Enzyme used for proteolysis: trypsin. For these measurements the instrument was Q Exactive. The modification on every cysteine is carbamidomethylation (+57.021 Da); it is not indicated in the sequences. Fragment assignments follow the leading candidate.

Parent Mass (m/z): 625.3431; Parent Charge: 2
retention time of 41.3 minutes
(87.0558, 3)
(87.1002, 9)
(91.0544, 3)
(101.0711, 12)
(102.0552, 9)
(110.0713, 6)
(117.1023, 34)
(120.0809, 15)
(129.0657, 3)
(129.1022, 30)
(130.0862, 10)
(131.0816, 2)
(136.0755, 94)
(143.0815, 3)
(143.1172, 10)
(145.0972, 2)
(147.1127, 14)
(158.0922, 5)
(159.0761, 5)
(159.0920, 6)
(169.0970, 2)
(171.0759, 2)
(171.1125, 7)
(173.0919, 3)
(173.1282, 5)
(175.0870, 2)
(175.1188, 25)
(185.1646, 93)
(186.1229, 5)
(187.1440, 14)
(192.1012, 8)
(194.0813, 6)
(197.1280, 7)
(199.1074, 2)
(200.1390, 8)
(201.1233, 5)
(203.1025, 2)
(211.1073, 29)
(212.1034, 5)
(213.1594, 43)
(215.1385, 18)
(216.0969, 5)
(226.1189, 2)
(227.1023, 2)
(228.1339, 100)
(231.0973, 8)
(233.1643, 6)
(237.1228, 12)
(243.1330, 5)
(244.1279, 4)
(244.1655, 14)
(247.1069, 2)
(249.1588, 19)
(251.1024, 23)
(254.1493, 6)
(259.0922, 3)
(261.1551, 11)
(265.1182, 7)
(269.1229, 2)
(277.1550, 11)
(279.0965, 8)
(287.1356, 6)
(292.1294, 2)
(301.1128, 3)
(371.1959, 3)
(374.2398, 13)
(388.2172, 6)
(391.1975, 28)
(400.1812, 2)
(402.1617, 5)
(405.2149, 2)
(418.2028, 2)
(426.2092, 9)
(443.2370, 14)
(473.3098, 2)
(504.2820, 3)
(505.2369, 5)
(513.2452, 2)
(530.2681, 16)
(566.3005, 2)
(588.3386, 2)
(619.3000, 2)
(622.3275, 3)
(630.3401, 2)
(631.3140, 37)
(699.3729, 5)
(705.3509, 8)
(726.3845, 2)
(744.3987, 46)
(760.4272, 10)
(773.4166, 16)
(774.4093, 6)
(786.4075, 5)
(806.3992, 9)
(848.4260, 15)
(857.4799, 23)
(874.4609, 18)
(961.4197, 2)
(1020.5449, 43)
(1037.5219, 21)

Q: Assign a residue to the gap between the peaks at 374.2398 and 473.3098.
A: Subtraction gives 99.0700, which matches the residue mass of valine (V) (99.0684).

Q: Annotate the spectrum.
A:
147.11 y1 +K
261.16 y2 +N
374.24 y3 +L
473.31 y4 +V
588.34 y5 +D
773.42 y7 +GQ
874.46 y8 +T
1037.52 y9 +Y
213.16 b2 +VI
129.10 y1-H2O
130.09 y1-NH3
244.13 y2-NH3
699.37 y6-NH3
185.16 a2
269.12 internal-TGQ-H2O
287.14 internal-TGQ
301.11 internal-GQD
400.18 internal-GQDV
402.16 internal-TGQD
87.06 imm. N
101.07 imm. Q
136.08 imm. Y

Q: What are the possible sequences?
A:
1. VIYTGQDVLNK, probability 99%

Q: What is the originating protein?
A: Putative septum site-determining protein MinD (minD, G9FIB2), residues 56 to 66.

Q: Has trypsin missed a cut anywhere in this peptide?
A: No missed sites.

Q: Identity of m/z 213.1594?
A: The ion b2 gives the peak at m/z 213.1594; it corresponds to the first 2 residues (VI), charge 1+.

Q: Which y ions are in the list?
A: y1, y2, y3, y4, y5, y7, y8 and y9.